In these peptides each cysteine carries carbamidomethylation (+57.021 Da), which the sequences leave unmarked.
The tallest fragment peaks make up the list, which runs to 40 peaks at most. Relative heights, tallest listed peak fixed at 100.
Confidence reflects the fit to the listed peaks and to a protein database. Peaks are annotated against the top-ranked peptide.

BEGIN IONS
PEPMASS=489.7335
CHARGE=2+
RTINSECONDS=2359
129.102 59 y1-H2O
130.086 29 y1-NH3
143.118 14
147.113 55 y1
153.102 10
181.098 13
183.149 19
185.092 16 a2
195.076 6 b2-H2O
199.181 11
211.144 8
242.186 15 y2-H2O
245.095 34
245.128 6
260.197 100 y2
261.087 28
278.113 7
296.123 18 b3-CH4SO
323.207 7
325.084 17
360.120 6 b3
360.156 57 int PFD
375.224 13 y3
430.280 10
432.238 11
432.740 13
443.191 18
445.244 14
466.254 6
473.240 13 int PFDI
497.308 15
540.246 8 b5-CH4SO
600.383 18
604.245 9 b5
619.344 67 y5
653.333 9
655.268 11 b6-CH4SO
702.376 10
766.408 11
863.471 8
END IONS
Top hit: DPM[Oxidation]PFDIK
How sure: 0.98
PTMs: oxidation on M3 | Calculated mass: 977.4528 Da | Error: -0.4 ppm | Cleavages seen: 4 of 7 | Source protein: Carbonyl reductase [NADPH] 3 (CBR3, O75828)

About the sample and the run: The specimen is from Homo sapiens. Method used for fragmentation: HCD.